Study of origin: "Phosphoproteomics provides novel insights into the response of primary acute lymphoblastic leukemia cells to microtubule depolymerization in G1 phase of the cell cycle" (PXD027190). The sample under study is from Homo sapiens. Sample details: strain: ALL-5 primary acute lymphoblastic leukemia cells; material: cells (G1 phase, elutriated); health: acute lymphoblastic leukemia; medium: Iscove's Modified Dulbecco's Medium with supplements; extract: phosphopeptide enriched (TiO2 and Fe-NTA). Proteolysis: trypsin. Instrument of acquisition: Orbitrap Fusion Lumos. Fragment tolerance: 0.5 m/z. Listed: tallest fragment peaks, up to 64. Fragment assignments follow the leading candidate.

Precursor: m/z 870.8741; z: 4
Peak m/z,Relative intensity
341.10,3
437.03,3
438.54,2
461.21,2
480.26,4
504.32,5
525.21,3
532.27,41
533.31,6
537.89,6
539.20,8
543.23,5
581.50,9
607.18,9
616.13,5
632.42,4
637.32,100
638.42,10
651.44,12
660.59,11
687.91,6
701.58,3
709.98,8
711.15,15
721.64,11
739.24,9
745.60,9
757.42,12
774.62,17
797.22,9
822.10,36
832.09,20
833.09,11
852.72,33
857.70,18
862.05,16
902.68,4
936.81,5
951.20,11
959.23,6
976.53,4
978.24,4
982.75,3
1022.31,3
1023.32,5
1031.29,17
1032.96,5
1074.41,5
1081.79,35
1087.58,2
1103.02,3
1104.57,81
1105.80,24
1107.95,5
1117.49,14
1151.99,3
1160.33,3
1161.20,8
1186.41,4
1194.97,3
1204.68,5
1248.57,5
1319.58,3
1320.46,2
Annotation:
- 1204.68: y9
- 709.98: y11^2+
- 774.62: y12^2+
- 832.09: y13^2+
- 951.20: y15^2+
- 1031.29: y16^2+
- 721.64: y17^3+
- 461.21: b3
- 532.27: b4
- 757.42: b6
- 1074.41: b9
- 581.50: b10^2+
- 1248.57: b11
- 504.32: a4
- 660.59: y10^2+ or b12^2+
- 739.24: y18-H2O^3+ or b6-H2O
- 1081.79: y17^2+ or b19^2+
- 533.31: b4 iso1
Leading candidate: (+229.16)-SSGAPQDSDSSATC(+57.02)S(+79.97)ADEVDEAEGGDK(+229.16)NR
Estimated probability: 60%
Lower-ranked matches: (+229.16)-SSGAPQDSDSS(+79.97)ATC(+57.02)SADEVDEAEGGDK(+229.16)NR [20%]; (+229.16)-SSGAPQDSDSSAT(+79.97)C(+57.02)SADEVDEAEGGDK(+229.16)NR [10%]; (+229.16)-SSGAPQDSDS(+79.97)SATC(+57.02)SADEVDEAEGGDK(+229.16)NR [5%]
Too few site-determining ions to place the modification firmly.
Source protein: Nuclear receptor corepressor 2 (NCOR2, Q9Y618); Location: 908-936; Protein's organism: Homo sapiens; Measured neutral mass: 3479.467 Da